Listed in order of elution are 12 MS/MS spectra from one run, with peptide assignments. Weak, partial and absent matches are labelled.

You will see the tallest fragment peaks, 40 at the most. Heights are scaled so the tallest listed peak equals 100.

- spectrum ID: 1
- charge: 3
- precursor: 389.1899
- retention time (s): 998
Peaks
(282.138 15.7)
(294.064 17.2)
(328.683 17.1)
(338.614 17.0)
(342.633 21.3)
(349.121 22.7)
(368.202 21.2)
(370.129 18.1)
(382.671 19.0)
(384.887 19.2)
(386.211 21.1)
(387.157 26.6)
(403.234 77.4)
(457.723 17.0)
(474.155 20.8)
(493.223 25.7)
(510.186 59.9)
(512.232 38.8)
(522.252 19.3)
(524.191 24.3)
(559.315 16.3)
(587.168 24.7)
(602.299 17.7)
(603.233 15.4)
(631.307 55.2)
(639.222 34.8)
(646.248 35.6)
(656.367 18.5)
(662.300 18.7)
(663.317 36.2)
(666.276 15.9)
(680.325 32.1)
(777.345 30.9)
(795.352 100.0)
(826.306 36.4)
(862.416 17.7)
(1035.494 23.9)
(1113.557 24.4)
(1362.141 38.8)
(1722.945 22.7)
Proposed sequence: NQKDPGVLDR + an aluminium ion in place of three protons (+23.958 Da) (site open) (tentative, 40%)
What each peak is: 294.064: internal D[Cation:Al]PG | 328.683: y6^2 | 510.186: b4 | 559.315: y5 | 646.248: b6-H2O | 656.367: y6 | 777.345: y7-H2O | 795.352: y7

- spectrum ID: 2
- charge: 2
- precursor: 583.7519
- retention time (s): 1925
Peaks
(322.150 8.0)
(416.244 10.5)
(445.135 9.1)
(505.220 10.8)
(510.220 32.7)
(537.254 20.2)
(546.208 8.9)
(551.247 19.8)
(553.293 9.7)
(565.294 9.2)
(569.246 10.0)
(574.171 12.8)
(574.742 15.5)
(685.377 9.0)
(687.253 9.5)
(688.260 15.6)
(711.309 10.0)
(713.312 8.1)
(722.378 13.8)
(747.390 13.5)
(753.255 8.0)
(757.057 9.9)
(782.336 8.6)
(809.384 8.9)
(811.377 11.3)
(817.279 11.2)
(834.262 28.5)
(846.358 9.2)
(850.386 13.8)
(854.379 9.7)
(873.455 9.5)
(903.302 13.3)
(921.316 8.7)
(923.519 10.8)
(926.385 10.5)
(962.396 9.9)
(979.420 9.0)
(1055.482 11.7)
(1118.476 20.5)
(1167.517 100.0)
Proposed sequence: EYQELM[Oxidation]SVK + an aluminium ion in place of three protons (+23.958 Da) (site open) (fairly confident, 90%)
What each peak is: 445.135: b3 | 574.171: b4 | 574.742: p-H2O^2 | 687.253: b5 | 722.378: y6 | 817.279: b6-NH3 | 903.302: b7-H2O | 921.316: b7

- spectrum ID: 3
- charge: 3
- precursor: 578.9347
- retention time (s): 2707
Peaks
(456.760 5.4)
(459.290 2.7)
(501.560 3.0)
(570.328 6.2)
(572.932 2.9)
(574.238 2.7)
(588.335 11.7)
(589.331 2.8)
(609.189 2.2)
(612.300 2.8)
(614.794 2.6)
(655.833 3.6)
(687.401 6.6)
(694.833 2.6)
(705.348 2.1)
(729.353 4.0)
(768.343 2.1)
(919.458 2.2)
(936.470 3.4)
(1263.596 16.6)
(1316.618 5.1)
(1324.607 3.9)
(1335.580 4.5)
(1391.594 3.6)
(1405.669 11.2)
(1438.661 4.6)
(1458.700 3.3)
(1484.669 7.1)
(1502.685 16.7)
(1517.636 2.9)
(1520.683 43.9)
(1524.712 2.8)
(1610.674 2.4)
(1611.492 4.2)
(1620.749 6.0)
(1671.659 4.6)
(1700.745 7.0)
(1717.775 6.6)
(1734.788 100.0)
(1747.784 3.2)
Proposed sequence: DVDAAYM[Oxidation]NKVELQAK plus an aluminium ion in place of three protons (+23.958 Da), site not determined (tentative, 40%)
What each peak is: 456.760: y8-NH3^2 | 459.290: y4 | 570.328: y5-H2O | 572.932: p-H2O^3 | 574.238: b10^2 | 588.335: y5 | 655.833: y11^2 | 687.401: y6 | 1502.685: y13-H2O | 1517.636: b13 | 1520.683: y13 | 1734.788: p

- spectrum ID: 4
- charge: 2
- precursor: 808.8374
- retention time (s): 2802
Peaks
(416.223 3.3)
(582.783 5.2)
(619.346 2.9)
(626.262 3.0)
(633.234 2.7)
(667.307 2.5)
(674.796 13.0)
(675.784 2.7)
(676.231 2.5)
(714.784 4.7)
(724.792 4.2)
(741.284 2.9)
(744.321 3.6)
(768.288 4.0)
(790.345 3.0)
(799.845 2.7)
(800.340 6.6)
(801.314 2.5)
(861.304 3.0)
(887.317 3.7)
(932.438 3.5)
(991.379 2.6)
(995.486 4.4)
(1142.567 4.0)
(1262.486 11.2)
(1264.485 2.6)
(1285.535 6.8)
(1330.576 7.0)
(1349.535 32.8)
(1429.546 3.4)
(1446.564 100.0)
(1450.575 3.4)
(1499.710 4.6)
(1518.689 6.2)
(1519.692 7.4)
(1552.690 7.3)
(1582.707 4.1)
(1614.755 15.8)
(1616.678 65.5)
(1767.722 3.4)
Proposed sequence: GLPSPYNM[Oxidation]SS[Phospho]APGSR (tentative, 50%) or GLPSPYNM[Oxidation]S[Phospho]SAPGSR (doubtful, 35%)
What each peak is (best match): 416.223: y4 | 626.262: y12-H3PO4^2 | 674.796: y13-H3PO4^2 | 714.784: y13-H2O^2 | 741.284: y7 | 790.345: y8-H3PO4 | 799.845: p-H2O^2 | 800.340: p-NH3^2 | 1262.486: y11 | 1349.535: y12 | 1429.546: y13-NH3 | 1446.564: y13 | 1616.678: p

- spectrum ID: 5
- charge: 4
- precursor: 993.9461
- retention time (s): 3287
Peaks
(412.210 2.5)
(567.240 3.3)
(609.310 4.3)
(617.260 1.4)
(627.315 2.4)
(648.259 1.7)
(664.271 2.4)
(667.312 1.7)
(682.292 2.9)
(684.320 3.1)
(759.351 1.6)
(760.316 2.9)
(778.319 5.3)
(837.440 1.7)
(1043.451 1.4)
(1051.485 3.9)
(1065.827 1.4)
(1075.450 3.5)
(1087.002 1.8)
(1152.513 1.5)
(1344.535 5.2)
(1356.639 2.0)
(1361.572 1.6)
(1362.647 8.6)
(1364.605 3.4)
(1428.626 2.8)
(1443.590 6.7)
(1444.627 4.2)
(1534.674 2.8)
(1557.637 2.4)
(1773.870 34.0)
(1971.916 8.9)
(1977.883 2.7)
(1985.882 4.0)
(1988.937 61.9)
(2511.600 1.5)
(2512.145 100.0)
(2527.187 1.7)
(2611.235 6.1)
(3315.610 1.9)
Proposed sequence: W[Dioxidation]MQVSNPEAGETVPGGQAQTGASTESGRQEWSSTHPR (doubtful, 20%) or WM[Dioxidation]QVSNPEAGETVPGGQAQTGASTESGRQEWSSTHPR (doubtful, 20%)
What each peak is (best match): 664.271: b5 | 667.312: y6-NH3 | 778.319: b6 | 1051.485: y19^2 | 1065.827: y31^3 | 1075.450: b9 | 1087.002: y20^2 | 1356.639: y26^2 | 2512.145: y24 | 2611.235: y25

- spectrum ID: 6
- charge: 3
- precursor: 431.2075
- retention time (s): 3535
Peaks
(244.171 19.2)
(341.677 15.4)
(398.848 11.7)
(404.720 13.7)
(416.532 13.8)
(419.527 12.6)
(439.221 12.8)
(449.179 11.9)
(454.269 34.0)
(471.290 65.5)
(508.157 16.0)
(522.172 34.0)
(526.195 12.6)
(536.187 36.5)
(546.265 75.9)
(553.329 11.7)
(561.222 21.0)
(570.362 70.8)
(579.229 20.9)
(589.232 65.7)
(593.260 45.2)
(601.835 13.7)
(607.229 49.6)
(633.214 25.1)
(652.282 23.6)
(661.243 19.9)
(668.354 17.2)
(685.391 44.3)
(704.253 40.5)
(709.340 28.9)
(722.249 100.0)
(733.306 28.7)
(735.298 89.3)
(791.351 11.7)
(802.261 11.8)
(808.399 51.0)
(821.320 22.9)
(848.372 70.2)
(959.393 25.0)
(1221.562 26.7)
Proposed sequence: AEGPEVDVNLPK and an aluminium ion in place of three protons (+23.958 Da), position not fixed by the fragments (tentative, 40%)
What each peak is: 454.269: y4-NH3 | 471.290: y4 | 508.157: b5 | 546.265: y10^2 | 553.329: y5-NH3 | 570.362: y5 | 579.229: a6 | 607.229: b6 | 668.354: y6-NH3 | 685.391: y6 | 704.253: b7-H2O | 722.249: b7 | 821.320: b8

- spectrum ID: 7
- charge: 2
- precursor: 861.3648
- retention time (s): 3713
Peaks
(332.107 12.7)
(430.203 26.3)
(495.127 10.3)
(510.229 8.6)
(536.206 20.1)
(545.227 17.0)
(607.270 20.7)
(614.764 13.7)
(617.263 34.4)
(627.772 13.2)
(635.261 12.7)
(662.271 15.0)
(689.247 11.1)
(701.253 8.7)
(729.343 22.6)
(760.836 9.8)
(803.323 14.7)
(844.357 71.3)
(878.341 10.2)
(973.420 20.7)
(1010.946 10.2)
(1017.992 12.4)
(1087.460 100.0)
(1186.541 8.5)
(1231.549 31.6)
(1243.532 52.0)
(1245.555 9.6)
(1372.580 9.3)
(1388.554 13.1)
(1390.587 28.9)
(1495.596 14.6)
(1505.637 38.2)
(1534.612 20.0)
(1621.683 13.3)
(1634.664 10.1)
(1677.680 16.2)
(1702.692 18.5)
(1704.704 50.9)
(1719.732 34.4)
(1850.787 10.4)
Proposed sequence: SEDFGVNEDLADSD[Dehydrated]AR (tentative, 50%) or SEDFGVNEDLADS[Dehydrated]DAR (doubtful, 35%)
What each peak is (best match): 332.107: b3 | 430.203: y4 | 536.206: b5 | 545.227: y5 | 607.270: a6 | 617.263: b6-H2O | 635.261: b6 | 729.343: y7 | 844.357: y8 | 878.341: b8 | 973.420: y9 | 1087.460: y10 | 1186.541: y11 | 1243.532: y12 | 1372.580: y13-H2O | 1390.587: y13 | 1505.637: y14 | 1634.664: y15

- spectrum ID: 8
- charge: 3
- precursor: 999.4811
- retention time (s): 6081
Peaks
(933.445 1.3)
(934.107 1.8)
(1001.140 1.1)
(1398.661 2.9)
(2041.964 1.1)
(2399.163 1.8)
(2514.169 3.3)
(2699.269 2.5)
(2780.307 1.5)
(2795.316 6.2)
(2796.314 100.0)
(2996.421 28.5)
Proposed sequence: SLPGQN[Deamidated]EDLVLTGYQVDKNKDDELTGF (doubtful, 30%) or SLPGQNEDLVLTGYQVDKN[Deamidated]KDDELTGF (doubtful, 15%) or SLPGQ[Deamidated]NEDLVLTGYQVDKNKDDELTGF (doubtful, 5%)
What each peak is (best match): 1398.661: y25^2 | 2399.163: y21 | 2514.169: y22 | 2699.269: y24 | 2796.314: y25 | 2996.421: p

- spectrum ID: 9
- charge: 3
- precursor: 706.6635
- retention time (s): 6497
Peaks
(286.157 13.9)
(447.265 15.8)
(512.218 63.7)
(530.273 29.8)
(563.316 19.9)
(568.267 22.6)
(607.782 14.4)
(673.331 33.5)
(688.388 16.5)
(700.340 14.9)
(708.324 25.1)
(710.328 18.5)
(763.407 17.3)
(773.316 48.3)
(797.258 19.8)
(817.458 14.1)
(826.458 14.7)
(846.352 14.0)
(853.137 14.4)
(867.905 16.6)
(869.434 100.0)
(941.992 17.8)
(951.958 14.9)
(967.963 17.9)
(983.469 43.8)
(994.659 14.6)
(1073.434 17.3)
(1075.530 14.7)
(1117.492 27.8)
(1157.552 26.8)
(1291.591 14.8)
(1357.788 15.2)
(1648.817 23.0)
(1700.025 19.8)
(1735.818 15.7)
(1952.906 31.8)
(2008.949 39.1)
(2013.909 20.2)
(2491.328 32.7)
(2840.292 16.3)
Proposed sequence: TNGKEPELLEPIPYEFM[Oxidation]A plus an aluminium ion in place of three protons (+23.958 Da), site not determined (tentative, 40%)
What each peak is: 568.267: b10^2 | 607.782: b11-H2O^2 | 673.331: b12^2 | 773.316: y6 | 867.905: b15^2 | 869.434: b8 | 951.958: y16^2 | 983.469: y8 | 1117.492: b10-H2O | 1952.906: y17-CH4SO

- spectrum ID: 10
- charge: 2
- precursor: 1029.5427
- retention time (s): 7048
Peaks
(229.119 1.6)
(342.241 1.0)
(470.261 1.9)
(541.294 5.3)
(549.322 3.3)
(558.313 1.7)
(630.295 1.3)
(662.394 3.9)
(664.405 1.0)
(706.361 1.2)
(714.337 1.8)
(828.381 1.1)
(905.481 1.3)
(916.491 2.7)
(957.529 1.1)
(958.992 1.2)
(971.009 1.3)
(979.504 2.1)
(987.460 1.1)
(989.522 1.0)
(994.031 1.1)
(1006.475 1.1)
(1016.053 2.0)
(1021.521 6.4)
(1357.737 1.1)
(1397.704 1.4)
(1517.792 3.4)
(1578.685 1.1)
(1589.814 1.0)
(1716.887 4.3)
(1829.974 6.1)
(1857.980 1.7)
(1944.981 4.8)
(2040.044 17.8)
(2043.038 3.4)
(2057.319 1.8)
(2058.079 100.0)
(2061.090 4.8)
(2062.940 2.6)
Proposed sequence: VELQAKAD[Dehydrated]TLTDEINFLR (doubtful, 10%) or VELQAKADTLTD[Dehydrated]EINFLR (doubtful, 10%) or VELQAKADTLT[Dehydrated]DEINFLR (doubtful, 5%) or VELQAKADT[Dehydrated]LTDEINFLR (doubtful, 5%)
What each peak is (best match): 229.119: b2 | 470.261: b4 | 541.294: b5 | 549.322: y4 | 662.394: y5 | 971.009: y17-H2O^2 | 989.522: y8-H2O | 1517.792: y13 | 1716.887: y15 | 1829.974: y16 | 2058.079: p

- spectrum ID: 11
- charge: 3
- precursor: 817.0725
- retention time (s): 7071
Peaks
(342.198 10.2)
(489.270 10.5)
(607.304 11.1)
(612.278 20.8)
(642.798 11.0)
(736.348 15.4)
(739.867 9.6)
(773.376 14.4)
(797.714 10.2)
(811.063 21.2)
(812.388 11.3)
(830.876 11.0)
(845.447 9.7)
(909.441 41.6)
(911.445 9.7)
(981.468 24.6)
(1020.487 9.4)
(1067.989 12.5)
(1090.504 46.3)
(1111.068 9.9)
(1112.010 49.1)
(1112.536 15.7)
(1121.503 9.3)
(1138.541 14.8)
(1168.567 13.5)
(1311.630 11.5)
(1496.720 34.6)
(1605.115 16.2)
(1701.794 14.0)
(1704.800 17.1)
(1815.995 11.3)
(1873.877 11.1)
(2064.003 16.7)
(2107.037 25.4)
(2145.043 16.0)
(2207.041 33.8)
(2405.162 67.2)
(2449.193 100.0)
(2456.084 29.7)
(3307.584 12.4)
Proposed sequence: not identified

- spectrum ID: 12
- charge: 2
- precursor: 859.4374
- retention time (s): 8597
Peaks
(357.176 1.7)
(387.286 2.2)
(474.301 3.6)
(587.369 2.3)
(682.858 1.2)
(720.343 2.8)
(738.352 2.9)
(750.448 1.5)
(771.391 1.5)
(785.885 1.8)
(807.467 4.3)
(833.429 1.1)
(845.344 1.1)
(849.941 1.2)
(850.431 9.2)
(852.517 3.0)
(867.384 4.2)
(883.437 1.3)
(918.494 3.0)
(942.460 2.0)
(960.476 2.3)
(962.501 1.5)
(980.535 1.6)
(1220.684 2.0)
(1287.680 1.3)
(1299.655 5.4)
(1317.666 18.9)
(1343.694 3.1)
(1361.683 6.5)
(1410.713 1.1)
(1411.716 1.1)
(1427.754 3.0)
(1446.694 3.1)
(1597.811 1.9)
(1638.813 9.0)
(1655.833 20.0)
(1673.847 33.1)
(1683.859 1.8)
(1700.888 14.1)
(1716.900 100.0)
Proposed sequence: no peptide assigned

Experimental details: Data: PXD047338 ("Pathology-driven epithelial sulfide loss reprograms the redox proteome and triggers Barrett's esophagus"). Sample from Homo sapiens. Sample details: material: esophageal biopsy. The proteins underwent trypsin digestion. The peptides were measured on timsTOF Pro 2.